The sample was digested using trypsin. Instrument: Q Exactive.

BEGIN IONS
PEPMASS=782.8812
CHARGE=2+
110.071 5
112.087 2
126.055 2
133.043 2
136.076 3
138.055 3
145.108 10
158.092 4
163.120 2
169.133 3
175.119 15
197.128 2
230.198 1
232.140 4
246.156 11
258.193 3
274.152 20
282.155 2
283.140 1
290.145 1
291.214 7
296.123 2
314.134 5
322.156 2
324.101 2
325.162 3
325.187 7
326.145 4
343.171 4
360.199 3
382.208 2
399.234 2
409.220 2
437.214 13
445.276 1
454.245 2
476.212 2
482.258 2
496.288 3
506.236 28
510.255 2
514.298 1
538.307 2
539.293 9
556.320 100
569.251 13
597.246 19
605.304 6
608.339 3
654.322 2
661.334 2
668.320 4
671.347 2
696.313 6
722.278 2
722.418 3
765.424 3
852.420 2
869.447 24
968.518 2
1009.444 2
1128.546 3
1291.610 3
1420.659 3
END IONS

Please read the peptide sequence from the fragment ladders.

The precursor is at m/z 782.8812, its charge is 2+, and its neutral mass is 1563.748 Da.

Reading from the C-terminal end, the y series starts at water plus a proton (19.018):
y1 175.119: +156.101 = R
y2 232.140: +57.021 = G
y3 360.199: +128.059 = Q
y5 556.320: +196.121 = tentatively P + V, order unknown
y6 671.347: +115.027 = D
y8 869.447: +198.100 = tentatively P + T, order unknown
y9 968.518: +99.071 = V
y10 1128.546: +160.028 = C(+57.02)
y11 1291.610: +163.064 = Y
Final y -> MH+: 273.15 = E with the terminal +144.10

Series: b; read from: N-terminus; start: a proton (1.007):
b1 274.152: +273.145 = E with the terminal +144.10
b2 437.214: +163.062 = Y
b3 597.246: +160.032 = C(+57.02)
b4 696.313: +99.067 = V
b(n) 1009.444: +313.131 = an unassigned stretch

Putting the steps together: [iTRAQ4plex]-EYC[Carbamidomethyl]V[198.100]D[196.121]QGR. This is not a full sequence.

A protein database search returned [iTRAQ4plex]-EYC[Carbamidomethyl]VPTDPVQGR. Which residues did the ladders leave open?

198.100 = PT (calculated 198.100)
196.121 = PV (calculated 196.121)
Whole peptide: calculated 1563.747 Da, measured 1563.748.

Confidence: firm
Assigned peaks:
175.119 → y1
232.140 → y2
360.199 → y3
556.320 → y5
671.347 → y6
869.447 → y8
968.518 → y9
1128.546 → y10
1291.610 → y11
274.152 → b1
437.214 → b2
597.246 → b3
696.313 → b4
1009.444 → b7
158.092 → y1-NH3
343.171 → y3-NH3
539.293 → y5-NH3
654.322 → y6-NH3
852.420 → y8-NH3
246.156 → a1
409.220 → a2
569.251 → a3
668.320 → a4
169.133 → int(VP-CO)
197.128 → int(VP)
296.123 → int(PTD-H2O)
314.134 → int(PTD)
324.101 → int(YC[Carbamidomethyl])
325.187 → int(PVQ)
382.208 → int(PVQG)
510.255 → int(PTDPV)
112.087 → R-NH3 immonium
133.043 → C(cam) immonium
136.076 → Y immonium
145.108 → tag ion